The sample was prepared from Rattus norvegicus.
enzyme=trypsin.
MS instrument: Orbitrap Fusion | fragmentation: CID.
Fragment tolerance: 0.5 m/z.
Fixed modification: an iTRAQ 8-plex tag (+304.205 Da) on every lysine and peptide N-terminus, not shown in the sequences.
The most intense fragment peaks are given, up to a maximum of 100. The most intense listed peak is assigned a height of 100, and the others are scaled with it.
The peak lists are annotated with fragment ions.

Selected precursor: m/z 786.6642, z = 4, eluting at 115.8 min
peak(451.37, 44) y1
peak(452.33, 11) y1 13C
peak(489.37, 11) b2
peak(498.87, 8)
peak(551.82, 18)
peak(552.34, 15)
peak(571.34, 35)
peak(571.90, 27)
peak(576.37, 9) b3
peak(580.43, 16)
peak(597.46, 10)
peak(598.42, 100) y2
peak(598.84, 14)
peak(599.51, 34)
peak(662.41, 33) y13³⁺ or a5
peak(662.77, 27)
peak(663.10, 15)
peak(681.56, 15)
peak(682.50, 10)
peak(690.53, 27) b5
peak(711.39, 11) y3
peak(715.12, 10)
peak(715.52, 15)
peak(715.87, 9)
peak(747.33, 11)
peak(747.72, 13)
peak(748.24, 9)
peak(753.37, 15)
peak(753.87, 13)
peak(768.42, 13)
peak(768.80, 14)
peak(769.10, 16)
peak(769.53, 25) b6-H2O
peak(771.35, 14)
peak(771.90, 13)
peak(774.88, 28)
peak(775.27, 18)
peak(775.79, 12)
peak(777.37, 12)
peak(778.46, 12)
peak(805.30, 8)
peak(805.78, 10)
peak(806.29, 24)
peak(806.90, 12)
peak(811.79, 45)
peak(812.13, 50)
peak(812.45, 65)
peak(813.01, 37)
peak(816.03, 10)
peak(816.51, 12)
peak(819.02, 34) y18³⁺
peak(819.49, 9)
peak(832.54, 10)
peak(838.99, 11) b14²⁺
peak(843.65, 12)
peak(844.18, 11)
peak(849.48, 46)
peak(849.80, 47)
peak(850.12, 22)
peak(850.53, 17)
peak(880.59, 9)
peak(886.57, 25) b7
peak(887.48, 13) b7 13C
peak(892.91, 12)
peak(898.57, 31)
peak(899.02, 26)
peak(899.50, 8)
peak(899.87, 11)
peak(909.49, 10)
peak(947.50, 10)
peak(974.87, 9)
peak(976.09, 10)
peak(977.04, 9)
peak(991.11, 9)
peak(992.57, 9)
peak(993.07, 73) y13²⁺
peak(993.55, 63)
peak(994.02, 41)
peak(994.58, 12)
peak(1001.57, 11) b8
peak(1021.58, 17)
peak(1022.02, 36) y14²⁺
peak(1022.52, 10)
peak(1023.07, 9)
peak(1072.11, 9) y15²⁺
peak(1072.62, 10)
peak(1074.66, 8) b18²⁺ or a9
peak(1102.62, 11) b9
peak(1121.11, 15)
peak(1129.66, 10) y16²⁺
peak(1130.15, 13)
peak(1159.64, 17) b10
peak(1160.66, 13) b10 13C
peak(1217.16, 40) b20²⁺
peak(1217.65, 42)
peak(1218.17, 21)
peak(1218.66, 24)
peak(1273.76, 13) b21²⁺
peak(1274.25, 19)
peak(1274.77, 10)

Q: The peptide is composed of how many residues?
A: 23 amino acid residues.

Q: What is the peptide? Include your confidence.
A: LASGGPVDTGPEYQQEVDRELFK
ID confidence: 0.99
Next best: n/a

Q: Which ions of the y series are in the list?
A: y1, y2, y3, y13, y14, y15, y16 and y18.

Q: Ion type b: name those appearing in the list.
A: b2, b3, b5, b7, b8, b9, b10, b14, b20 and b21.

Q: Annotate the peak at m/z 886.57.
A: The identity of the m/z 886.57 peak is b7: the first 7 residues (LASGGPV), charge 1+.